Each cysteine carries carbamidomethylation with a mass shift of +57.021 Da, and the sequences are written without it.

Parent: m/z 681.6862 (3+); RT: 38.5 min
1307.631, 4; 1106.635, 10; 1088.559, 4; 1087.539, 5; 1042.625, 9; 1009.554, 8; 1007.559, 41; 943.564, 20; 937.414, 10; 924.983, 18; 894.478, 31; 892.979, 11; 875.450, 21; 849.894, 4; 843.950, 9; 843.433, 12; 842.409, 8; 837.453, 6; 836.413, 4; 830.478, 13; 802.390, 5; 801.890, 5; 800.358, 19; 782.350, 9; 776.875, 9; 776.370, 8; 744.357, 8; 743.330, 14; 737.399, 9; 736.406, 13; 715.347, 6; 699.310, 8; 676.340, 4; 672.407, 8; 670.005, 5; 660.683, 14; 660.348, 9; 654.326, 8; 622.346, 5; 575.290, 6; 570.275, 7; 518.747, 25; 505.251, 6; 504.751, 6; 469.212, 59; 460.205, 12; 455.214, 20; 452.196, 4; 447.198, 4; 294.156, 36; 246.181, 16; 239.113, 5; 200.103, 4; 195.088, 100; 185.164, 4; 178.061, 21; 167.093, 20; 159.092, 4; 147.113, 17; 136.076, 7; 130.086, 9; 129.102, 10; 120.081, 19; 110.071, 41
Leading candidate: GHVFEETHVIGTPM[+15.9949]FVVK
ID confidence: 99%
Theoretical neutral mass: 2042.0295 Da
Explained intensity: 80%
Neutral mass: 2042.037 Da
Residues the ladder does not order: G1-H2, F4-E5, P13-M14
Ions assigned:
147.113	y1
246.181	y2
736.406	y6
837.453	y7
894.478	y8
1007.559	y9
1106.635	y10
622.346	y11 2+
737.399	y13 2+
875.450	y15 2+
924.983	y16 2+
195.088	b2
294.156	b3
570.275	b5
699.310	b6
800.358	b7
937.414	b8
469.212	b8 2+
518.747	b9 2+
575.290	b10 2+
1307.631	b12
654.326	b12 2+
776.370	b14 2+
849.894	b15 2+
129.102	y1-H2O
130.086	y1-NH3
672.407	y6-CH4SO
830.478	y8-CH4SO
943.564	y9-CH4SO
1042.625	y10-CH4SO
892.979	y16-CH4SO 2+
782.350	b7-H2O
460.205	b8-H2O 2+
167.093	a2
660.348	precursor-CH4SO 3+
239.113	TH internal
110.071	imm(H)
120.081	imm(F)
660.683	precursor-CH4SO 3+ 13C
776.875	b14 2+ 13C

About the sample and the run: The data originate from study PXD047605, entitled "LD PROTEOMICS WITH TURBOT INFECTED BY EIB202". Origin (species): Scophthalmus maximus. Sample conditions: material: liver lipid droplets; time: 48 hours post-injection; treatment: PBS injection (control). Peptides were produced with trypsin as the protease. MS instrument: Q Exactive HF | fragmentation: HCD.